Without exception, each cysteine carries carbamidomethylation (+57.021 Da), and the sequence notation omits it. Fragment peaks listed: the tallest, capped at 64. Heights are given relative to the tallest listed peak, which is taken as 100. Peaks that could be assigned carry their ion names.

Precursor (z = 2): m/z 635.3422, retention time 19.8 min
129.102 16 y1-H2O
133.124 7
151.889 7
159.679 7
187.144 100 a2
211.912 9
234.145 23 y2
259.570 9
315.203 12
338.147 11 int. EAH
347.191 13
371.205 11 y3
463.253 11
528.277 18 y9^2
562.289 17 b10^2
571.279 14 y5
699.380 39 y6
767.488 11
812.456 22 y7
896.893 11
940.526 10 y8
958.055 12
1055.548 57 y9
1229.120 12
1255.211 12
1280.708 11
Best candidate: TIDQIKEAHSK
Assignment confidence: confident
Modified residues: none; Elemental formula: C54H92N16O19; Mass error: -2.1 ppm; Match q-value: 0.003; Protein match: Phage envelope protein-like protein (Fjoh_2625, A5FGM1); Location: 3-13; Precursor neutral mass: 1268.670 Da; Peptide ends: one end was not made by the enzyme

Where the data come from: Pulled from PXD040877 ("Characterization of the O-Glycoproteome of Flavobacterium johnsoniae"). Sample organism: Flavobacterium johnsoniae UW101. Experimental condition: strain: UW101; extract: SDS-PAGE gel bands, trypsin digest. Digestion protease: trypsin. The mass spectrometer used for acquisition was Orbitrap Fusion Lumos.